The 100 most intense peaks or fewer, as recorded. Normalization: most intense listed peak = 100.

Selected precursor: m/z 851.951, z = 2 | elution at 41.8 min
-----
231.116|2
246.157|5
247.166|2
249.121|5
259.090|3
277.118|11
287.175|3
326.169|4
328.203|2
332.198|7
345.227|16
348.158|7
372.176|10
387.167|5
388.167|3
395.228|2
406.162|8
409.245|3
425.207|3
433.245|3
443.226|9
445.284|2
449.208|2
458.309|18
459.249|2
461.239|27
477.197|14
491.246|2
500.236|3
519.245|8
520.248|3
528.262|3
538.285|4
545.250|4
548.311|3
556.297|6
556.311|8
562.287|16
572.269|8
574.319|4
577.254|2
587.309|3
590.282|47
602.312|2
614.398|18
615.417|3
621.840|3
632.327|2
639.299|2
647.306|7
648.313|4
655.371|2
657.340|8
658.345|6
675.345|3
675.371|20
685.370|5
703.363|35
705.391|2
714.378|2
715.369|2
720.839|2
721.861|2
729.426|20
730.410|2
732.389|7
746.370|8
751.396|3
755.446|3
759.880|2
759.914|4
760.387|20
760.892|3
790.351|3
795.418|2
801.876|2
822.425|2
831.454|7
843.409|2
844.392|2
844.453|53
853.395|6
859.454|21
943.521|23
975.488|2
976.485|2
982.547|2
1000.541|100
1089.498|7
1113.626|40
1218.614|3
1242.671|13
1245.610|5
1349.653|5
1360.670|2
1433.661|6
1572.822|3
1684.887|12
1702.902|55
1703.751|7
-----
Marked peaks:
* 246.16 = y2+ +AR
* 345.23 = y3+ +V
* 458.31 = y4+ +I
* 614.40 = y6+ +GV
* 729.43 = y7+ +D
* 844.45 = y8+ +D
* 943.52 = y9+ +V
* 1000.54 = y10+ +G
* 1113.63 = y11+ +L
* 1242.67 = y12+ +E
* 621.84 = y12++
* 795.42 = y15++ +AFE
* 332.20 = b3+ +LAF
* 461.24 = b4+ +E
* 590.28 = b5+ +E
* 703.36 = b6+ +L
* 760.39 = b7+ +G
* 859.45 = b8+ +V
* 1089.50 = b10+ +DD
* 1245.61 = b12+ +GV
* 548.31 = y11-H2O++
* 443.23 = b4-H2O+
* 572.27 = b5-H2O+
* 433.25 = a4+
* 562.29 = a5+
* 675.37 = a6+
* 732.39 = a7+
* 1702.90 = precursor+
* 249.12 = internal FE-CO
* 259.09 = internal EE
* 277.12 = internal FE
* 348.16 = internal AFE
* 372.18 = internal EEL
* 406.16 = internal FEE
* 477.20 = internal AFEE
* 519.25 = internal FEEL
* 520.25 = internal FEEL iso1
Assignment: LAFEELGVDDGVIVAR
Posterior probability: 99%
Modifications: none
Monoisotopic mass: 1701.8938 Da
Share of listed intensity explained: 75%
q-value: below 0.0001
Source protein: Isocitrate lyase (CCNA_01841, A0A0H3C983)
Residues: 247-262
Precursor neutral mass: 1701.887 Da
Order not shown by the fragments: A2-F3, G11-V12, A15-R16

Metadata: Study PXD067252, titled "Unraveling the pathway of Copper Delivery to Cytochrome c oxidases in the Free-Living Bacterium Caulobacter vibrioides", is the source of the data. Origin (species): Caulobacter vibrioides NA1000. Conditions of this sample: strain: NA1000; material: whole cells. Protein cleavage by trypsin. Acquired on timsTOF Pro.